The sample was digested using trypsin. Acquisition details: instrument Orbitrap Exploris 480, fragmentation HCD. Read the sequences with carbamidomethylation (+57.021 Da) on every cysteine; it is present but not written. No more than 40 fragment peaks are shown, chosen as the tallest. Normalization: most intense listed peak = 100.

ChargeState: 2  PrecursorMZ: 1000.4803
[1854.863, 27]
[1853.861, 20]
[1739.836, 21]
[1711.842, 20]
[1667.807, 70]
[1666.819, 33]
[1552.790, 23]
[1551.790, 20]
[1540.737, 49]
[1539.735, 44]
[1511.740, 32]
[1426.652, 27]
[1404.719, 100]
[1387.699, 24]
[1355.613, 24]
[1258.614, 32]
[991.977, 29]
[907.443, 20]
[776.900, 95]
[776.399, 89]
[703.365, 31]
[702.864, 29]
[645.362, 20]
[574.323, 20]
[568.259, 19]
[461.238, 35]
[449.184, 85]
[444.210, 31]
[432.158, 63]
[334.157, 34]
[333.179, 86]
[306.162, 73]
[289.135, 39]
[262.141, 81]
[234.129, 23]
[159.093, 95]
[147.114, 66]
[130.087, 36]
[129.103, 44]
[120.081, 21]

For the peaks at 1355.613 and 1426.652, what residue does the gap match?
The match is alanine (A): gap 71.039, residue mass 71.037.

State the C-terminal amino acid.
K, lysine.

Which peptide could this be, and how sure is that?
WFDFPFTREEALQADK
Confidence in the match: 0.99

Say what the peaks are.
y1 +K	147.11
y2 +D	262.14
y3 +A	333.18
y4 +Q	461.24
y5 +L	574.32
y6 +A	645.36
y12	1404.72
y12 2+	702.86
y13 +F	1551.79
y13 2+	776.40
y14 +D	1666.82
y15 2+ +F	907.44
b2 +WF	334.16
b3 +D	449.18
b10	1355.61
b11 +A	1426.65
b12 +L	1539.74
b13 +Q	1667.81
b15 +AD	1853.86
y1-H2O	129.10
y1-NH3	130.09
y4-NH3	444.21
y12-NH3	1387.70
a2	306.16
a12	1511.74
prec-NH3 2+	991.98
imm. F	120.08
imm. W	159.09
y12 2+ isotope	703.37
y13 2+ isotope	776.90
b12 isotope	1540.74
y13 isotope	1552.79
b15 isotope	1854.86

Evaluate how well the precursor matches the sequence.
The theoretical m/z is 1000.4811, which gives an error of -0.8 ppm.

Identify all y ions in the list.
y1, y2, y3, y4, y5, y6, y12, y13, y14 and y15.

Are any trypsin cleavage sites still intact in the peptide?
n = 1; after R8.